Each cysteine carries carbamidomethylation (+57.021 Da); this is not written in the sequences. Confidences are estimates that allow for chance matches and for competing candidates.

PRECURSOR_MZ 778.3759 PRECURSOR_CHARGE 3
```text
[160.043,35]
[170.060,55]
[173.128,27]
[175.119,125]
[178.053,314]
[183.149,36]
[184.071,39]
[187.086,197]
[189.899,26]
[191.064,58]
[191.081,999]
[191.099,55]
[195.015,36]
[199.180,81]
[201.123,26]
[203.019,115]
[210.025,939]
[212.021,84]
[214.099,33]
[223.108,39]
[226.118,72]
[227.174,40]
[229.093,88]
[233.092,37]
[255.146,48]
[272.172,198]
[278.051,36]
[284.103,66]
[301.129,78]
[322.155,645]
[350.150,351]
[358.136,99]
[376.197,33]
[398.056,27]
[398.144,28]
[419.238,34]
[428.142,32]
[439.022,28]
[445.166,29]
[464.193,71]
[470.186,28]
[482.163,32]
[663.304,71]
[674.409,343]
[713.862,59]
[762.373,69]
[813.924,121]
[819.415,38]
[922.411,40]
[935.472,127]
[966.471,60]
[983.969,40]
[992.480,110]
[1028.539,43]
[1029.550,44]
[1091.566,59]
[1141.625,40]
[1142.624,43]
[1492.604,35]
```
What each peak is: y1 175.119; y2 272.172; y3 419.238; y5 674.409; y12++ 713.862; y14++ 813.924; y16++ 935.472; y17++ 992.480; b2 350.150; b3 464.193; y2-NH3 255.146; y9-NH3 1091.566; y17-NH3++ 983.969; a2 322.155; int(NNE) 358.136; int(NNES) 445.166
Top hit: YWNNESLGNFGVYDVRFPR
Posterior probability: 0.90
Error: +1.4 ppm; Matched intensity: 36%; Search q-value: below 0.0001; Protein: Uncharacterized protein (LtaPh_3652000, A0A640L1E4); Organism: Leishmania tarentolae; Observed mass: 2332.106 Da; Residues the ladder does not order: Y1-W2, N4-E5, S6-L7, G8-D14, V15-R16

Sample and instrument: Species listed for the study: Leishmania tarentolae and Trypanosoma cruzi cruzi. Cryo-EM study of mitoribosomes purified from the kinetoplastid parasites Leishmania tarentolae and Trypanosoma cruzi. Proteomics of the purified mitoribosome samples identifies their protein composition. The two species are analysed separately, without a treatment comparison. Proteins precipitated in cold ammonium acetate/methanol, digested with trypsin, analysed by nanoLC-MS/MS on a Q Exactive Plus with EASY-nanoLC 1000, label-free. Protein digestion was performed with trypsin. Fragmentation: HCD.